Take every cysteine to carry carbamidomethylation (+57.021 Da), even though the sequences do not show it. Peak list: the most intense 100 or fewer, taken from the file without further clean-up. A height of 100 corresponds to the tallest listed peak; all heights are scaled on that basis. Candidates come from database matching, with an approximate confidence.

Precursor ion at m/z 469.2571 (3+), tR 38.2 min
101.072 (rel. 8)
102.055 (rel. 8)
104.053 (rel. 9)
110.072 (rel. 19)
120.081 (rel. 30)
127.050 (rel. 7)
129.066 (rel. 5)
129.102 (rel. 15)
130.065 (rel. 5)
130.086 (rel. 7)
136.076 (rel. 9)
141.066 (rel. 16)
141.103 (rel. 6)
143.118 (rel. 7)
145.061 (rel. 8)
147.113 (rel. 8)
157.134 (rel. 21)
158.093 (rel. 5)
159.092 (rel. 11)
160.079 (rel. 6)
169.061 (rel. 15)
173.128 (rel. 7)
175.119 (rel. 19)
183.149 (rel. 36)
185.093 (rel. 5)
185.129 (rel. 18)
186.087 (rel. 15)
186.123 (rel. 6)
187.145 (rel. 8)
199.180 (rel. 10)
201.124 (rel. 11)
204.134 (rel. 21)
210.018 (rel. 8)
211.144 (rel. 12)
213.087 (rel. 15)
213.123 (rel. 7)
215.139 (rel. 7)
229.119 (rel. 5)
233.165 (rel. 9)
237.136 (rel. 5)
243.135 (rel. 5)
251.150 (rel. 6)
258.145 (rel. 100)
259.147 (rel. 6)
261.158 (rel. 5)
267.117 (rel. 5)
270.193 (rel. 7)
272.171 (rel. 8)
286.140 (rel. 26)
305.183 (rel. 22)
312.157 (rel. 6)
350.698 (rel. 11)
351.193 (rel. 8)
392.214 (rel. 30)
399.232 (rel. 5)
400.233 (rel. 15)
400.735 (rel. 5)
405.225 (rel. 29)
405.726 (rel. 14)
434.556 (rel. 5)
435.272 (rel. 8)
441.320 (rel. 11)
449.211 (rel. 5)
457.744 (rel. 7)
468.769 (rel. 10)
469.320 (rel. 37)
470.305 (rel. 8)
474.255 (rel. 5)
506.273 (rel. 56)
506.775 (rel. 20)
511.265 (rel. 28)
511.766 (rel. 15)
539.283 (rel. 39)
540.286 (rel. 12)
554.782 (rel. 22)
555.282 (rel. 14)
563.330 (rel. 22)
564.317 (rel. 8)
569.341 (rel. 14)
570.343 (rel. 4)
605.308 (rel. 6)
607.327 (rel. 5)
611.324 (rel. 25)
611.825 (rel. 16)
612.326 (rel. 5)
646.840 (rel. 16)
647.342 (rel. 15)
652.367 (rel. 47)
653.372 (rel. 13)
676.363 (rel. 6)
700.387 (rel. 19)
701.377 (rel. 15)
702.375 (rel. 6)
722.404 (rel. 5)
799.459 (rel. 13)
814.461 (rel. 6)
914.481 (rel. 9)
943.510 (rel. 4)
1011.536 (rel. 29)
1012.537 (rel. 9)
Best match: LALSPDFSFRPR
How sure: 0.99
Molecular formula: C65H100N18O17
Theoretical neutral mass: 1404.7514 Da
Share of listed intensity explained: 22%
Bond coverage: 7 of 11
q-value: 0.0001
Precursor neutral mass: 1404.749 Da
Residues whose order the peaks leave open: P5-D6, F7-R10
Annotation: 120.08 [F immonium], 157.13 [a2], 158.09 [y1-NH3], 175.12 [y1], 185.13 [b2], 272.17 [y2], 405.23 [y6 2+], 405.73 [y6 2+ M+1], 511.27 [y8 2+], 511.77 [y8 2+ M+1], 554.78 [y9 2+], 555.28 [y9 2+ M+1], 607.33 [b11-H2O 2+], 611.32 [y10 2+], 611.83 [y10 2+ M+1], 612.33 [y10 2+ M+2], 646.84 [y11 2+], 647.34 [y11 2+ M+1]
Probably co-isolated: MTDLEIHEIFR (3+, m/z 468.57): 435.27 [y3], 564.32 [y4], 701.38 [y5], 814.46 [y6]

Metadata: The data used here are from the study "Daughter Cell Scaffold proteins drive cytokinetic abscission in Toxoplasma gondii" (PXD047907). The sample was sourced from Toxoplasma gondii GT1. The sample was digested using trypsin. Mass spectrometer used: Q Exactive.